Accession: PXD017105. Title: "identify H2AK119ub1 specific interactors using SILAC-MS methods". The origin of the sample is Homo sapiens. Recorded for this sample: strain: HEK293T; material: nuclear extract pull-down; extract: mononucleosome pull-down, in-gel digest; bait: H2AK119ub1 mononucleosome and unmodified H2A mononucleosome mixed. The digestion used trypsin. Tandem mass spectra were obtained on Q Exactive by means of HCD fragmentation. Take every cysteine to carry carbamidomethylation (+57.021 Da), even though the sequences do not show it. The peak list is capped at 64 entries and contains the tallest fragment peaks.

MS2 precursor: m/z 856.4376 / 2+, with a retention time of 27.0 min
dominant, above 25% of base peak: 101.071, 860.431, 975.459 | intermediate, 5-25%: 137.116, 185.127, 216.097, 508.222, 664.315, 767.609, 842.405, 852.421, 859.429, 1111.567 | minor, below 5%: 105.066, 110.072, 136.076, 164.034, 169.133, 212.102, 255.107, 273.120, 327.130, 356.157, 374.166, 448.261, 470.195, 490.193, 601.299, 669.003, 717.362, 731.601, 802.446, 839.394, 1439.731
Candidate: GSQTNLK[+8.0142]DPVGVYCR[+10.0083]
Conf.: 90%
Modified residues: a heavy SILAC label on K7 and a heavy SILAC label on R15 | Formula: C59[13C]12H116N16[15N]6O24S | Calculated monoisotopic mass: 1710.8478 Da | Share of listed intensity explained: 72% | Backbone bonds with an ion: 8 of 14 | Protein match: Kinesin-like protein KIF23 (KIF23, Q02241) | Position in protein: 17-31 | Observed mass: 1710.861 Da
Ions assigned: 860.431 (y7), 975.459 (y8), 101.071 (imm(Q)), 185.127 (y1), 1111.567 (y9), 216.097 (int. SQ), 508.222 (y3), 852.421 (b8), 664.315 (y5), 255.107 (b3-H2O), 1439.731 (y12), 470.195 (b5-H2O), 136.076 (imm(Y)), 356.157 (b4-H2O), 374.166 (b4), 601.299 (b6), 448.261 (int. K[+8.0142]DPV), 273.120 (b3)